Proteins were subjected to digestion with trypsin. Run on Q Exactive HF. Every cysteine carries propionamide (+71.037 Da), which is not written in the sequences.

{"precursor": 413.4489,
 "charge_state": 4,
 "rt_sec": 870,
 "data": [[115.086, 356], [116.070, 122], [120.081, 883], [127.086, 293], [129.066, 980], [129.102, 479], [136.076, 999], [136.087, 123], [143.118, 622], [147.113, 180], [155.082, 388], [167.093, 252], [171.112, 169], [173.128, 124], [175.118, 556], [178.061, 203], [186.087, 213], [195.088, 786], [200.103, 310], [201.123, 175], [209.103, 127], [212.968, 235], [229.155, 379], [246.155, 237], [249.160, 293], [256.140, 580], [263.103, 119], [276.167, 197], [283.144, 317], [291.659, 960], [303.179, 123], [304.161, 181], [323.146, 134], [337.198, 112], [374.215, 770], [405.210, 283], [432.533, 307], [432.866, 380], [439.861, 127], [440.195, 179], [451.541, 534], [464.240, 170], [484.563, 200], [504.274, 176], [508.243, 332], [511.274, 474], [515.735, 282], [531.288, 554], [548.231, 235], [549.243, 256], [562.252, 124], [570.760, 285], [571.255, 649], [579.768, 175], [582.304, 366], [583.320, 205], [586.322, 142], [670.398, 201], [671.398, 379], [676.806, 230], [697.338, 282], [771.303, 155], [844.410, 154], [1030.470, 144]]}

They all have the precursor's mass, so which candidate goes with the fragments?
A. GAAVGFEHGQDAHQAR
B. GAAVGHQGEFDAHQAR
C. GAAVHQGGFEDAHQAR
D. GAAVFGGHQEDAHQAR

B - GAAVGHQGEFDAHQAR. Matched b and y ion counts: 16 for A, 19 for B, 17 for C and 15 for D.

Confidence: firm
Ion assignments: 120.08 = immonium F | 129.07 = b2 | 143.12 = internal AV-CO | 167.09 = internal GH-CO | 171.11 = internal AV | 175.12 = y1 | 186.09 = internal QG | 195.09 = internal GH | 200.10 = b3 | 209.10 = internal AH | 246.16 = y2 | 256.14 = y4++ | 263.10 = internal FD | 283.14 = y5-NH3++ | 291.66 = y5++ | 323.15 = internal GHQ | 374.22 = y3 | 432.53 = y11+++ | 432.87 = y11+++ iso1 | 451.54 = y12+++ | 484.56 = y13+++ | 508.24 = y14+++ | 511.27 = y4 | 515.74 = y9++ | 570.76 = b12++ | 571.26 = y10-NH3++ | 579.77 = y10++ | 676.81 = y12++ | 697.34 = y6 | 844.41 = y7 | 1030.47 = y9